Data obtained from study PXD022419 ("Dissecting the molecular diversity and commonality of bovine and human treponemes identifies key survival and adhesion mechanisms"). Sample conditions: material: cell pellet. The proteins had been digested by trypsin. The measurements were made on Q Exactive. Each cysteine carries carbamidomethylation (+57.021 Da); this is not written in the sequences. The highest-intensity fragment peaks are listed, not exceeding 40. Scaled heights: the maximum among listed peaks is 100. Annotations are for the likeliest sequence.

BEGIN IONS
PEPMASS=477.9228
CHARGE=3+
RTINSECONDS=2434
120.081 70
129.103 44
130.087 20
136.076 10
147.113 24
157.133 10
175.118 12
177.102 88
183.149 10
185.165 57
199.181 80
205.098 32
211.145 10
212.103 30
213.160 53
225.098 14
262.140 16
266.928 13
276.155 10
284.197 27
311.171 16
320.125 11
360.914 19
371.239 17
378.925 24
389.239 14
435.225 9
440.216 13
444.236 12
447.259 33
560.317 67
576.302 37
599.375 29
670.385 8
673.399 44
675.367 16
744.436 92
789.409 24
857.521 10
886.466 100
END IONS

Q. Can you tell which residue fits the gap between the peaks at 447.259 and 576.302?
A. Gap: 129.043 | Match: glutamate (E) | Residue mass: 129.043

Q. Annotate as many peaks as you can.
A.
147.113  y1
262.140  y2
447.259  y4
576.302  y5
675.367  y6
789.409  y7
886.466  y8
284.197  b3
129.103  y1-18
130.087  y1-17
435.225  y8-17^2+
199.181  a2
311.171  PNV internal
320.125  GFD internal
440.216  PNVE internal
120.081  immonium F

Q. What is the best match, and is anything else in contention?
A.
#1 IIGFDPNVEGKDK: 0.99
Probable second peptide in the scan: VLAIGISQR (2+), giving y1 175.118, b2 213.160, y5 560.317, y6 673.399, y7 744.436, y8 857.521